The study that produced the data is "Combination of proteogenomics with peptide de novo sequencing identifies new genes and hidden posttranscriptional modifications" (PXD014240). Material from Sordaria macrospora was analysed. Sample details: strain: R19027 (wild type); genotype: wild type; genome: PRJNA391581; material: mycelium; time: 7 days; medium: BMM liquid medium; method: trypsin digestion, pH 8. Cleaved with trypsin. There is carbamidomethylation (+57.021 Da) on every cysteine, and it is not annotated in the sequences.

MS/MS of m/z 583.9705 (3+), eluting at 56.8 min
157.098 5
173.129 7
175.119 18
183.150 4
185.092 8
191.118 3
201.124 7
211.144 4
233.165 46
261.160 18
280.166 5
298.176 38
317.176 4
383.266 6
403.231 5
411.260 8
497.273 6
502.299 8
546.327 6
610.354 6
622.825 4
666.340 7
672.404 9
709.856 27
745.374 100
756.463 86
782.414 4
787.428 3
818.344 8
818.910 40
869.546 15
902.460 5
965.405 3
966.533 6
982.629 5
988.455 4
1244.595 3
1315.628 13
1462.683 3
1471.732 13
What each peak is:
745.374 y13 2+
233.165 a2
818.910 y14 2+
709.856 y12 2+
261.160 b2
175.119 y1
1471.732 y13-H2O
672.404 y6
502.299 y4
666.340 y11 2+
383.266 internal AVVL
403.231 y3
902.460 y8
622.825 y10 2+
787.428 y7
Suggested sequence: LFASSWRDDAVVLDR
Chance of being right: 0.99
PTMs: none
Calculated monoisotopic mass: 1748.8846 Da
Precursor error: +2.9 ppm
Explained intensity: 54%
Bonds covered: 11 of 14
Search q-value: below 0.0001
Protein match: Luciferase-like domain-containing protein (SMACR_08553, A0A8S9A1G6)
Species: Sordaria macrospora
Measured neutral mass: 1748.890 Da
Looks chimeric with: SPIIPISAQLK (2+, m/z 583.86): b2 185.092, b3 298.176, b4 411.260, y5 546.327, y7 756.463, y8 869.546, y9 982.629